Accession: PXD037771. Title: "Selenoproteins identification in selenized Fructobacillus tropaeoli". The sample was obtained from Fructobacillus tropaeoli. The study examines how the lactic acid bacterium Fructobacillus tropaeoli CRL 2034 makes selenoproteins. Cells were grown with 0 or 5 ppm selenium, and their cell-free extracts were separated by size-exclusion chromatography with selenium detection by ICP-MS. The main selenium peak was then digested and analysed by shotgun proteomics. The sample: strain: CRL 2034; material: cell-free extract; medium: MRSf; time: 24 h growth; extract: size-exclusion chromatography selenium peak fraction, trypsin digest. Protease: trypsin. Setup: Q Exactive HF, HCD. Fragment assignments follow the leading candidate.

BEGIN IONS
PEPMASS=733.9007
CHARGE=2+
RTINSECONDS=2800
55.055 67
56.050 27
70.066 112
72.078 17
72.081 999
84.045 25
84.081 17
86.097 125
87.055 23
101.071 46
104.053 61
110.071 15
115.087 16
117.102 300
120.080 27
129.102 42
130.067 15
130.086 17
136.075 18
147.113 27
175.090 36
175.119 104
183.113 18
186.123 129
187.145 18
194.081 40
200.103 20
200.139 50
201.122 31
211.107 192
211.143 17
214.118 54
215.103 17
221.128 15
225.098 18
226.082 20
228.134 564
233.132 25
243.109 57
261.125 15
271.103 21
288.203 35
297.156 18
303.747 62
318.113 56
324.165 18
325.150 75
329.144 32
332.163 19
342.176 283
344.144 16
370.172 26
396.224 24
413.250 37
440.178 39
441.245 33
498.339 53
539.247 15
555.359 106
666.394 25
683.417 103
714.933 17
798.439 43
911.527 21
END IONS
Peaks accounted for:
| m/z | ion |
|---|---|
| 70.066 | imm. P |
| 72.081 | imm. V |
| 84.045 | imm. Q-NH3 |
| 86.097 | imm. L/I |
| 87.055 | imm. N |
| 101.071 | imm. Q |
| 175.119 | y1 |
| 186.123 | internal NV-CO |
| 200.139 | a2 |
| 211.107 | b2-NH3 |
| 211.143 | internal PI |
| 214.118 | internal NV |
| 215.103 | internal VD |
| 228.134 | b2 |
| 243.109 | internal QN |
| 288.203 | y2 |
| 324.165 | b3-H2O |
| 325.150 | b3-NH3 |
| 329.144 | internal NVD |
| 342.176 | b3 |
| 344.144 | internal DLD |
| 396.224 | internal QGPI |
| 413.250 | a4 |
| 441.245 | b4 |
| 498.339 | y4 |
| 539.247 | b5-NH3 |
| 555.359 | y5 |
| 666.394 | y6-NH3 |
| 683.417 | y6 |
| 798.439 | y7 |
| 911.527 | y8 |
Rank 1: VQNVDLDQGPILR (99%)
Chemical formula: C63H107N19O21
Monoisotopic mass: 1465.7889 Da
Precursor error: -1.4 ppm
Intensity explained: 74%
Backbone bonds with an ion: 10 of 12
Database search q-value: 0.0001
From protein: Contains bPH2 (Bacterial pleckstrin homology) domain (YdbS) (R53137_KAKDMLNK_00071, A0ABM9MLL3)
Species: Fructobacillus tropaeoli
Stretches of unproven order: V1-Q2, P10-I11